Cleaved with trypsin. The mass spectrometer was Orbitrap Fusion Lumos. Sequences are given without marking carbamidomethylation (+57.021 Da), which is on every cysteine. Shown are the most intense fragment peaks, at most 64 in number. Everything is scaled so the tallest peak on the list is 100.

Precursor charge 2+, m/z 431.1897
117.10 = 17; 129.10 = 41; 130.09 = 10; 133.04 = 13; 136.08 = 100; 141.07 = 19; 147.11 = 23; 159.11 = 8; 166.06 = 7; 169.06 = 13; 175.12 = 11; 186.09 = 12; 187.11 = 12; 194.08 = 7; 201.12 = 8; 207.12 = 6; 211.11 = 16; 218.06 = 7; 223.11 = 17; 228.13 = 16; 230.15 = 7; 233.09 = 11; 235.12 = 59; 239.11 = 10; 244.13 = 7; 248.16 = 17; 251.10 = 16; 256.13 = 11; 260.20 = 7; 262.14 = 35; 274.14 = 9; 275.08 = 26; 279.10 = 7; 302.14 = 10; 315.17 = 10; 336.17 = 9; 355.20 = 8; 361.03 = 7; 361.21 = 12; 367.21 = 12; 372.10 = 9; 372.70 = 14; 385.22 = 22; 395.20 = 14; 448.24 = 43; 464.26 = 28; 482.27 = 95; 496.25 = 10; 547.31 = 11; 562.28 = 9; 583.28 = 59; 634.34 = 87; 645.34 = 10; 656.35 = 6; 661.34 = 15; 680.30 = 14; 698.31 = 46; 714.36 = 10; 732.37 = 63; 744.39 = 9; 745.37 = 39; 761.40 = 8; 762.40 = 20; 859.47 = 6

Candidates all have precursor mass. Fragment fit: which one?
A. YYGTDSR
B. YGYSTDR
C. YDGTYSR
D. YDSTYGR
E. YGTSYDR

Option D. Series b and y, matched ions: 2 for A, 2 for B, 4 for C, 6 for D and 2 for E.

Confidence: confident, 99%
Peak labels: 175.12 = y_1, 395.20 = y_3, 496.25 = y_4, 583.28 = y_5, 698.31 = y_6, 279.10 = b_2, 680.30 = y_6-H2O, 251.10 = a_2, 136.08 = Y immonium
Probably mixed in: VQSVSVDK [z=2] - 147.11 = y_1, 228.13 = b_2, 262.14 = y_2, 315.17 = b_3, 361.21 = y_3, 448.24 = y_4, 547.31 = y_5, 634.34 = y_6, 762.40 = y_7